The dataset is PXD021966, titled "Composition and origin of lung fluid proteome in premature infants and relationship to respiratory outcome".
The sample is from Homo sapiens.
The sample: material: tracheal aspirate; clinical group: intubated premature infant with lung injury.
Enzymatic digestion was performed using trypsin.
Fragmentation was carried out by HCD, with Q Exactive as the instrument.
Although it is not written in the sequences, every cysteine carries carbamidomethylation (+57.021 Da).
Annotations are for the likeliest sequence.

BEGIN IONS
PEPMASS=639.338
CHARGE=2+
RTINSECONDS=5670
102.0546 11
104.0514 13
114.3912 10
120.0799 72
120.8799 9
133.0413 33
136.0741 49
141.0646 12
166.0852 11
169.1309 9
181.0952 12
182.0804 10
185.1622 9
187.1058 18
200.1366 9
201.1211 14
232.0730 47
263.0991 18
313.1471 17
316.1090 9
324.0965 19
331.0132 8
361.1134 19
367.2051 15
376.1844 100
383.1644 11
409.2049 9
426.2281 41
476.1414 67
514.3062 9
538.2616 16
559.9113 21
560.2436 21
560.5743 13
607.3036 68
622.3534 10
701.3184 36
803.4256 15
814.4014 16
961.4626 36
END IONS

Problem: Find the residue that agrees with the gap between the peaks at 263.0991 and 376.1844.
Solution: Peak-to-peak difference 113.0853; matches leucine or isoleucine (L/I), residue mass 113.0841.

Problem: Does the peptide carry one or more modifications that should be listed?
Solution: The answer is no.

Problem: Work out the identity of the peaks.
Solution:
120.0799  Imm-F
136.0741  Imm-Y
182.0804  y1
263.0991  b2
313.1471  int PTN
376.1844  b3
409.2049  y3
426.2281  int PTNL
607.3036  y5
622.3534  int PVPTNL
803.4256  y7

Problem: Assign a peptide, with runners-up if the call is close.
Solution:
1. FDLVPVPTNLY, almost certain